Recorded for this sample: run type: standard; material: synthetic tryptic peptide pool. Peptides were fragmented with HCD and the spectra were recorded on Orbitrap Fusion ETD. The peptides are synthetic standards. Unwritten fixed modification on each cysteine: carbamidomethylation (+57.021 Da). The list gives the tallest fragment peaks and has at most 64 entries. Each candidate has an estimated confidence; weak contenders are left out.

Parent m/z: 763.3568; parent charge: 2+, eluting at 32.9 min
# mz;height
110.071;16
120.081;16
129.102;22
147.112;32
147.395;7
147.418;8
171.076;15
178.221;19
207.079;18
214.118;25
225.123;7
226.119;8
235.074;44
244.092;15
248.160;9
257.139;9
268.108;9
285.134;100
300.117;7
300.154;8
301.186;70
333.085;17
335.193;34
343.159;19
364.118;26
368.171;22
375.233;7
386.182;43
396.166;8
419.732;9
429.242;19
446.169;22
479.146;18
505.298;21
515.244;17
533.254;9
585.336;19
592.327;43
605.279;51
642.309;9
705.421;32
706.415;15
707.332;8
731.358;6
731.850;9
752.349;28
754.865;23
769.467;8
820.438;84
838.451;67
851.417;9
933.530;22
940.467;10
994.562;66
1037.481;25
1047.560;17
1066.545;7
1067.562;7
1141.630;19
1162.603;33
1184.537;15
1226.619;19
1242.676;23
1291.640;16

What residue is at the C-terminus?
Lysine (K).

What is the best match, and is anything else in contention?
M[+15.9949]SEDNIDLSGLSTK (confidence 99%)

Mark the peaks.
820.438 (y8), 235.074 (b2), 592.327 (y6), 335.193 (y3), 1162.603 (y11), 147.112 (y1), 705.421 (y7), 364.118 (b3), 933.530 (y9), 129.102 (y1-H2O), 505.298 (y5), 343.159 (int(DNI)), 207.079 (a2), 479.146 (b4), 1047.560 (y10), 1291.640 (y12), 706.415 (y7 13C), 171.076 (b2-CH4SO), 731.850 (precursor-CH4SO(2+) 13C), 248.160 (y2), 300.117 (b3-CH4SO), 731.358 (precursor-CH4SO(2+))

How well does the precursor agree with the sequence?
By calculation the m/z is 763.3562, which means an error of +0.8 ppm.